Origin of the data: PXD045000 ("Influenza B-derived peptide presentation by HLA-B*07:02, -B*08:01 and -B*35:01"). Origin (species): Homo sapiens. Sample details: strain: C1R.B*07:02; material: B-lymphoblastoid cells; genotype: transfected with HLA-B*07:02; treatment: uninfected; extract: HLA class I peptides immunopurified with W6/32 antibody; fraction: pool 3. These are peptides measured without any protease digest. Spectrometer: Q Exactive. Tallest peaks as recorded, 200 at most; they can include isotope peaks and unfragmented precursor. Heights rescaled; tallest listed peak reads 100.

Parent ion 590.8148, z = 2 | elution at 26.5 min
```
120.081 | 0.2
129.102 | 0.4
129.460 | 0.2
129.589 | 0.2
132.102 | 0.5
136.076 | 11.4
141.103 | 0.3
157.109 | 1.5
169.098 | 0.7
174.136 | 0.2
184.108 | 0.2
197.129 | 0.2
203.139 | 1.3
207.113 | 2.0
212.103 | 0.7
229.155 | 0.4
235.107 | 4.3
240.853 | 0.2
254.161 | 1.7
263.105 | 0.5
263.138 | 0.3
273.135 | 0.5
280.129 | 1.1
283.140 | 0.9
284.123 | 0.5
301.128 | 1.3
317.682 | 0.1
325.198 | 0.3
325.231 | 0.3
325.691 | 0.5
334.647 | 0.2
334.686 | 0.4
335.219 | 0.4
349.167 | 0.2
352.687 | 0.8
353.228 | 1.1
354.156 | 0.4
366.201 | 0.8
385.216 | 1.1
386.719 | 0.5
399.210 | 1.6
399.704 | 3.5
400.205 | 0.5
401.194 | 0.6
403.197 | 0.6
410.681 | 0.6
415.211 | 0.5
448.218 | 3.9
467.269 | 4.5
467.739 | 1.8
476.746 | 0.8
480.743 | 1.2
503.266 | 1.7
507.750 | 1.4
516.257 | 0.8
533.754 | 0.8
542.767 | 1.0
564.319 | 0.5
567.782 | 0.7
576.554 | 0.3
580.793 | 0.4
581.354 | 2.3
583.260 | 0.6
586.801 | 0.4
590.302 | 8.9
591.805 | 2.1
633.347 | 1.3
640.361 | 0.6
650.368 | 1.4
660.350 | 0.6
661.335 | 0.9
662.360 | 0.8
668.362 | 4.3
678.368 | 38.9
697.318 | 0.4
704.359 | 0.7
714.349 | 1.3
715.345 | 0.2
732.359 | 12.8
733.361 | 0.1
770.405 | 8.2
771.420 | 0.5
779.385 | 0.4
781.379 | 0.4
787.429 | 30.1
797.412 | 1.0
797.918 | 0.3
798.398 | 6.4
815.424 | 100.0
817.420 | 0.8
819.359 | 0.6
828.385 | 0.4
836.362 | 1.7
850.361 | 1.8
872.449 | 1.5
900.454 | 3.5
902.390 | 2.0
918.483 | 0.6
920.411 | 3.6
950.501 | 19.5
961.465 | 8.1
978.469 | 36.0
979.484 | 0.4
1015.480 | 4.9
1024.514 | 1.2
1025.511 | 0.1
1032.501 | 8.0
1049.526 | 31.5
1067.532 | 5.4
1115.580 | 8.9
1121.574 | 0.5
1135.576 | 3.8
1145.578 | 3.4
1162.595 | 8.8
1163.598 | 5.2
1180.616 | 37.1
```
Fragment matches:
- y1, 132.102
- y2, 203.139
- y3, 366.201
- y4, 503.266
- y6, 714.349
- y7, 828.385
- y9, 1024.514
- b2, 254.161
- b3, 353.228
- b4, 467.269
- b5, 564.319
- b6, 678.368
- b7, 815.424
- b9, 1049.526
- y6-NH3, 697.318
- y6-NH3++, 349.167
- b3-H2O, 335.219
- b6-H2O, 660.350
- b6-NH3, 661.335
- b7-H2O, 797.412
- b7-NH3, 798.398
- b7-H2O++, 399.210
- b7-NH3++, 399.704
- b8-NH3, 961.465
- b8-H2O++, 480.743
- b9-NH3, 1032.501
- b9-H2O++, 516.257
- a3, 325.231
- a6, 650.368
- a7, 787.429
- parent, 1180.616
- internal NP-CO, 184.108
- internal PV, 197.129
- internal YA-CO, 207.113
- internal NP, 212.103
- internal YA, 235.107
- internal HY-CO, 273.135
- internal HY, 301.128
- internal PNHYA, 583.260
- immonium Y, 136.076
- b7-NH3++ isotope, 400.205
- y6 isotope, 715.345
- y9 isotope, 1025.511
Putative peptide: RPVNPNHYAL (near certain, 99%)
Modified residues: none
Mass error: +0.1 ppm
Bond coverage: 9 of 9
Species: Homo sapiens
Precursor neutral mass: 1179.615 Da
Order taken from the database: none